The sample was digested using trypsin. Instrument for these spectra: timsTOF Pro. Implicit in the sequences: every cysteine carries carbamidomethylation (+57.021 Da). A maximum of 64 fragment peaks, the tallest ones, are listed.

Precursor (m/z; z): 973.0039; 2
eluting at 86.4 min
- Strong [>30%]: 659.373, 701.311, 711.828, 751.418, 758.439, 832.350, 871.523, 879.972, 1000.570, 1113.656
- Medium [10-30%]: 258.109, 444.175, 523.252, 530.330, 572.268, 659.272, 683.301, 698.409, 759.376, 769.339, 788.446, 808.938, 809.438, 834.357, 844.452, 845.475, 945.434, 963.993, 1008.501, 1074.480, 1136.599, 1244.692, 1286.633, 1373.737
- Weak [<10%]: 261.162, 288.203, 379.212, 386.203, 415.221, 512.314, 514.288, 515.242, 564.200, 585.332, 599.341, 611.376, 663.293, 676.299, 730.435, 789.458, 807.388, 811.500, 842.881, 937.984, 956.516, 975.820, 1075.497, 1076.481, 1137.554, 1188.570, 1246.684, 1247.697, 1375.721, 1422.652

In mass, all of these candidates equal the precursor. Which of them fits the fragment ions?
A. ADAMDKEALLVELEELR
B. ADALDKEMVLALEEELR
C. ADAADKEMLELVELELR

ADAADKEMLELVELELR, candidate C.

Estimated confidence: almost certain, 99%
Peaks accounted for: 701.311 (b7), 879.972 (y15++), 659.373 (y5), 1000.570 (y8), 871.523 (y7), 832.350 (b8), 758.439 (y6), 1113.656 (y9), 751.418 (y12++), 572.268 (b6), 945.434 (b9), 444.175 (b5), 530.330 (y4), 1244.692 (y10), 963.993 (precursor-H2O++), 683.301 (b7-H2O), 1373.737 (y11), 258.109 (b3), 809.438 (y13++ isotope), 844.452 (y14++), 1074.480 (b10), 808.938 (y13++), 1286.633 (b12), 288.203 (y2), 386.203 (int AADK)